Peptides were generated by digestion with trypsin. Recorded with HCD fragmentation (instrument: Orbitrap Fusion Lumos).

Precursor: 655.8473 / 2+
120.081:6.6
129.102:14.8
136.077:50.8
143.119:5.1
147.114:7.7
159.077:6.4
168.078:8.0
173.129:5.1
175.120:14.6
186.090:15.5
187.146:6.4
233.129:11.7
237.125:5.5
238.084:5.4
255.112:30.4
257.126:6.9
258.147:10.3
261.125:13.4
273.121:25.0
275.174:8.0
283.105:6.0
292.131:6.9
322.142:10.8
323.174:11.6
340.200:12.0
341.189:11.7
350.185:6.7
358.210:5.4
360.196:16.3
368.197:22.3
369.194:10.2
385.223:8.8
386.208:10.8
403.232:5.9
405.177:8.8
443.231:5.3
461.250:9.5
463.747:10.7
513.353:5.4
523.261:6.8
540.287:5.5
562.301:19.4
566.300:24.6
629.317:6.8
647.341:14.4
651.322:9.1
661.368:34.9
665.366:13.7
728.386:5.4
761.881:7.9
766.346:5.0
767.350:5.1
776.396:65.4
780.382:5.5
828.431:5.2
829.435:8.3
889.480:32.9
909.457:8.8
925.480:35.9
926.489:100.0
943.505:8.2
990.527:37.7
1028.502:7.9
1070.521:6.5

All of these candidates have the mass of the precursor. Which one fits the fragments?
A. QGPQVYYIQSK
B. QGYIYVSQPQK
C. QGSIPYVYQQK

Chosen: C (QGSIPYVYQQK).

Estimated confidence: 99%
Interpreted peaks: 129.102 y1-18, 136.077 Y immonium, 147.114 y1, 168.078 b2-18, 186.090 b2, 255.112 b3-18, 258.147 y2-17, 273.121 b3, 275.174 y2, 358.210 a4, 360.196 internal-PYV, 368.197 b4-18, 385.223 y3-18, 386.208 b4, 403.232 y3, 523.261 internal-PYVY, 566.300 y4, 647.341 precursor-17^2+, 651.322 internal-PYVYQ, 665.366 y5, 828.431 y6, 925.480 y7